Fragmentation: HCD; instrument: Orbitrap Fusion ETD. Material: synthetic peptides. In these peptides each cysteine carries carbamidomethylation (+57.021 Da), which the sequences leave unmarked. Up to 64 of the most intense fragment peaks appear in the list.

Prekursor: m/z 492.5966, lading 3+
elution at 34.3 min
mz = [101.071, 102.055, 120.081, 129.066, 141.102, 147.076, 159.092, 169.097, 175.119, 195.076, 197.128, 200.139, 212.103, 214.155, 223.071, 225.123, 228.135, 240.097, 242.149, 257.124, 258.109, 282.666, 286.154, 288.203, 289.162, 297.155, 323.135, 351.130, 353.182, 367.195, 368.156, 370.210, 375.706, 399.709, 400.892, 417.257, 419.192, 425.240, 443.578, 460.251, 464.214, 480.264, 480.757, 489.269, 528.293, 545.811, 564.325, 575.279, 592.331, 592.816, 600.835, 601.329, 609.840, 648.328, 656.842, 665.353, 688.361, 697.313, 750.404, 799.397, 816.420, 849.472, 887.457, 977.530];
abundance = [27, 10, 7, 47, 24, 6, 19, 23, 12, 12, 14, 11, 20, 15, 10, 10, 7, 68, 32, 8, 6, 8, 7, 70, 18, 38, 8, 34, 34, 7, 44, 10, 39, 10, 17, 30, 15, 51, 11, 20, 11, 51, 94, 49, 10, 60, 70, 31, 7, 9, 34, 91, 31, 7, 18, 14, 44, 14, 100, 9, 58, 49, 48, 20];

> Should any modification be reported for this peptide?
The answer is no.

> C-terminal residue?
The residue is arginine (R).

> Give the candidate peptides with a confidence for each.
  EQQLQVWFKNR (0.99)

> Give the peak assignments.
imm. Q 101.07
a1 102.06
imm. F 120.08
imm. W 159.09
y1 175.12
internal-QV-CO 200.14
internal-QL-CO 214.16
internal-QV 228.14
b2-H2O 240.10
internal-QL 242.15
internal-QQ 257.12
b2 258.11
y4 2+ 282.67
internal-VW 286.15
y2 289.16
y5-NH3 2+ 367.20
b3-H2O 368.16
internal-QQL 370.21
y5 2+ 375.71
y3 417.26
y6 2+ 425.24
y7-NH3 2+ 480.76
y7 2+ 489.27
y8 2+ 545.81
y4 564.33
y9-NH3 2+ 601.33
y9 2+ 609.84
y10-NH3 2+ 665.35
y5 750.40
y6 849.47
y7 977.53